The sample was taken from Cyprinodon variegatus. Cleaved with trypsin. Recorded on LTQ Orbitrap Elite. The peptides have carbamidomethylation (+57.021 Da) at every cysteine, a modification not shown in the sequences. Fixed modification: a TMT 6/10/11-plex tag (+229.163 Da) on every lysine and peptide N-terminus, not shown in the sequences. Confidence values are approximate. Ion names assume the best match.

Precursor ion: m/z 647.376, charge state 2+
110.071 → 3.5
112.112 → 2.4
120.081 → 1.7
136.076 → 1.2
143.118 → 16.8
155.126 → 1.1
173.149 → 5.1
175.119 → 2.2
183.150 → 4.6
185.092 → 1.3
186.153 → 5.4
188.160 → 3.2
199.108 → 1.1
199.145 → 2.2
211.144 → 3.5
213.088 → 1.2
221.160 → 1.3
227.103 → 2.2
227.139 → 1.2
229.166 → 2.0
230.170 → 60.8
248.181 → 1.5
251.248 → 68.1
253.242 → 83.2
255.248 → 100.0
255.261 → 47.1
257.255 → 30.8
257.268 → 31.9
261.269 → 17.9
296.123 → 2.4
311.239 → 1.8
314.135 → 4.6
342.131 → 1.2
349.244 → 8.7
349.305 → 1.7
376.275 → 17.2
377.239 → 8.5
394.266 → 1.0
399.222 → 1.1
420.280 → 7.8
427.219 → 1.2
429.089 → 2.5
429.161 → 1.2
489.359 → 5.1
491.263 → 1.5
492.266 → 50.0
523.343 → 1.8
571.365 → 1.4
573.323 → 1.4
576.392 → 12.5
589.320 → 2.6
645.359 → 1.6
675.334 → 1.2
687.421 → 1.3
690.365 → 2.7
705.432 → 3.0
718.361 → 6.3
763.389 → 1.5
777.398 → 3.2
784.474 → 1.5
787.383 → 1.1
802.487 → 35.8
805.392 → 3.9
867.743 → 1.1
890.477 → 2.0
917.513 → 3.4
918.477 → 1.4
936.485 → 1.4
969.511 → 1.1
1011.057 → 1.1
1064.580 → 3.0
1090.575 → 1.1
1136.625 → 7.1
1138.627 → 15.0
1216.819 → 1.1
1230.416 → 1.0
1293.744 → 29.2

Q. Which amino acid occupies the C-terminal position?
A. Lysine, K.

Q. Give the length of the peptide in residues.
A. 7 amino acid residues.

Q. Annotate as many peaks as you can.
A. Imm-F = 120.08 | intact tag = 230.17 | internal PES-H2O = 296.12 | internal PES = 314.14 | internal DPE = 342.13 | a1 = 349.24 | y1 = 376.28 | b1 = 377.24 | internal PESL = 427.22 | internal DPES = 429.16 | y2 = 489.36 | b2 = 492.27 | y3 = 576.39 | b3 = 589.32 | y4-H2O = 687.42 | a4 = 690.37 | y4 = 705.43 | b4 = 718.36 | a5 = 777.40 | y5-H2O = 784.47 | b5-H2O = 787.38 | y5 = 802.49 | b5 = 805.39 | a6 = 890.48 | y6 = 917.51 | b6 = 918.48 | precursor = 1293.74

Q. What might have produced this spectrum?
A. FDPESLK
Reliability: confident
Not ruled out: -

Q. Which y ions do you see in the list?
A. y1, y2, y3, y4, y5 and y6.

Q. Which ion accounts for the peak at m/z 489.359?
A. Assignment for m/z 489.359: y2, i.e. the last 2 residues (LK), charge 1+.

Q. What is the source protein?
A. Hydroxysteroid (11-beta) dehydrogenase 1-like a (A0A3Q2EB23), residues 26 to 32.